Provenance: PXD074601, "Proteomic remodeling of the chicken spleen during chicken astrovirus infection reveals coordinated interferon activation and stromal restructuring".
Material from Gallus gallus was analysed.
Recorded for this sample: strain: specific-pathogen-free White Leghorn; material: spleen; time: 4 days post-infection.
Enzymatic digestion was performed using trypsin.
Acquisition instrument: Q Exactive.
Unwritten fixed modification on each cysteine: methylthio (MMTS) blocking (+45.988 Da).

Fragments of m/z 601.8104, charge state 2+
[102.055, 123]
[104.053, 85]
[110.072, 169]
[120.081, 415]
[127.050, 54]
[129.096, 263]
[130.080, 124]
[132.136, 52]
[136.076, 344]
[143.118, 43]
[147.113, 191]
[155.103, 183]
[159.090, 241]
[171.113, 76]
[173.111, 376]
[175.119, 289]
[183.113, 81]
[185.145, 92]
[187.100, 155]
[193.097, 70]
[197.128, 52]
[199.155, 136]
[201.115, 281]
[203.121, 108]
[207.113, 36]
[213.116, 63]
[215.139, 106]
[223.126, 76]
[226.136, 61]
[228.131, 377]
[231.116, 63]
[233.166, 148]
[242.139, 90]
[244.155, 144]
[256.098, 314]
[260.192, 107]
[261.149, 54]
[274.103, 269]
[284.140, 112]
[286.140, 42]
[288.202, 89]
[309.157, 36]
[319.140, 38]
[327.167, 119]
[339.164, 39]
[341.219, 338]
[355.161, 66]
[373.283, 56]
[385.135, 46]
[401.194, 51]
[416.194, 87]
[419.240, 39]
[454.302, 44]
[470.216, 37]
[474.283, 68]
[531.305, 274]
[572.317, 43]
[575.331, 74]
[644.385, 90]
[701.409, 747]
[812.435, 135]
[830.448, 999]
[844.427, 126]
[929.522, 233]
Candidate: GDTVEGLGWLR - 0.99
Modifications: none | Error: -2.4 ppm | Intensity explained: 40% | Bond coverage: 8 of 10 | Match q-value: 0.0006 | Taxon: Gallus gallus | Precursor neutral mass: 1201.606 Da | Order not fixed by the main ion series: G1-T3
Assignments:
| m/z | ion |
|---|---|
| 830.448 | y7 |
| 701.409 | y6 |
| 256.098 | b3-18 |
| 175.119 | y1 |
| 531.305 | y4 |
| 274.103 | b3 |
| 159.090 | imm W |
| 929.522 | y8 |
| 812.435 | y7-18 |
| 102.055 | imm E |
| 644.385 | y5 |
| 288.202 | y2 |
| 474.283 | y3 |
| 355.161 | b4-18 |
| 286.140 | int. VEG |